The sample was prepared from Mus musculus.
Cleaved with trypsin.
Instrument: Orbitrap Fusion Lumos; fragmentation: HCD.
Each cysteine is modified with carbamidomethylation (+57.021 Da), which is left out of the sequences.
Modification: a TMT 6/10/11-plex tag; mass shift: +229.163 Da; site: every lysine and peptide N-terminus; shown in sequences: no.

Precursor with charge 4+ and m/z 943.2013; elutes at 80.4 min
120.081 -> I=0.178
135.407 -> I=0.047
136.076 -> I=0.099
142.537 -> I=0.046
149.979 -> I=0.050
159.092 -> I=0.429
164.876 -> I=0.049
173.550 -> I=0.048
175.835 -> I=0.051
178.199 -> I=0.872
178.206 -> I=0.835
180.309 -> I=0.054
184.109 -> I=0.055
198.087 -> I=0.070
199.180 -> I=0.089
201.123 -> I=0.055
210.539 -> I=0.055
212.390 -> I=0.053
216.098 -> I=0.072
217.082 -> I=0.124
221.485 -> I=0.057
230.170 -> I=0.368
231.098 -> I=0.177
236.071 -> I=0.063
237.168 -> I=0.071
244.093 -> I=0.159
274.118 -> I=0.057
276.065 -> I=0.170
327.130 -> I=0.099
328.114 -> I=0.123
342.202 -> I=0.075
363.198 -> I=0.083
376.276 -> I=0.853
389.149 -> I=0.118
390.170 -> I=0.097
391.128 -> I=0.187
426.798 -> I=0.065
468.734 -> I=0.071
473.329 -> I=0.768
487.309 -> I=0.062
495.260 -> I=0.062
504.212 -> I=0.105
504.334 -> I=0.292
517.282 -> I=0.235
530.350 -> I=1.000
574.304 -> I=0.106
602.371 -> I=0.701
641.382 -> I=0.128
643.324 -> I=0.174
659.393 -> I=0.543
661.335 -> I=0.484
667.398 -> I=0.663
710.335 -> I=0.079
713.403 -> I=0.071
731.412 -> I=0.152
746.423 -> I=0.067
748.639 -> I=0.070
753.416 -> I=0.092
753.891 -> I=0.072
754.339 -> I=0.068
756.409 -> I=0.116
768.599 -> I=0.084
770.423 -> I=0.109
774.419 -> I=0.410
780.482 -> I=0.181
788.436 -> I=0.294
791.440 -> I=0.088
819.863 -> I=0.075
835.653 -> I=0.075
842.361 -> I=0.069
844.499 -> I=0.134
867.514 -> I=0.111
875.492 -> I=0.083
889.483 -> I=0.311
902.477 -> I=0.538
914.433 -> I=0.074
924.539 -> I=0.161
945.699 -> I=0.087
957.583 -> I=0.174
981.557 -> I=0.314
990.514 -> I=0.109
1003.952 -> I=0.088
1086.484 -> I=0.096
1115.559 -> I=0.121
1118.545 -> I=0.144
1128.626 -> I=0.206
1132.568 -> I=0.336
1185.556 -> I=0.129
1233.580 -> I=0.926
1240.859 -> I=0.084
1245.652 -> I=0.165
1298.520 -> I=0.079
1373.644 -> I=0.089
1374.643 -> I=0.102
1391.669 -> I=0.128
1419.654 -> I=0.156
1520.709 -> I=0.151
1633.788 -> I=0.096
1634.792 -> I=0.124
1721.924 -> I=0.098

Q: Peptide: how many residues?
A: It contains 29 residues.

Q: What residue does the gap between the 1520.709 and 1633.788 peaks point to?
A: The separation is 113.079, consistent with leucine or isoleucine (L/I) at residue mass 113.084.

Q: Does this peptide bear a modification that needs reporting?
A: Yes, it bears oxidation on M15.

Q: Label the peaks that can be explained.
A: 376.276 y1, 473.329 y2, 237.168 y2 2+, 530.350 y3, 659.393 y4, 788.436 y5, 889.483 y6, 1132.568 y8, 1245.652 y9, 517.282 b3, 574.304 b4, 661.335 b5, 774.419 b6, 902.477 b7, 1118.545 b9, 1233.580 b10, 1419.654 b11, 1520.709 b12, 1633.788 b13, 641.382 y4-H2O, 770.423 y5-H2O, 643.324 b5-H2O, 756.409 b6-H2O, 746.423 a6, 1391.669 a11, 198.087 internal-QS-H2O, 201.123 internal-SL, 216.098 internal-QS, 217.082 internal-TD, 231.098 internal-ET, 244.093 internal-NE, 276.065 internal-CD, 342.202 internal-DII, 389.149 internal-ICD, 390.170 internal-M[Oxidation]EI, 391.128 internal-NM[Oxidation]E, 504.212 internal-LNM[Oxidation]E, 159.092 immonium W, 230.170 cleaved tag, 1634.792 b13 isotope

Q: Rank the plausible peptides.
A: ATDGSLQSEDWTLNM[Oxidation]EICDIINETEEGPK - 0.99

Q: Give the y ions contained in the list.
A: y1, y2, y3, y4, y5, y6, y8 and y9.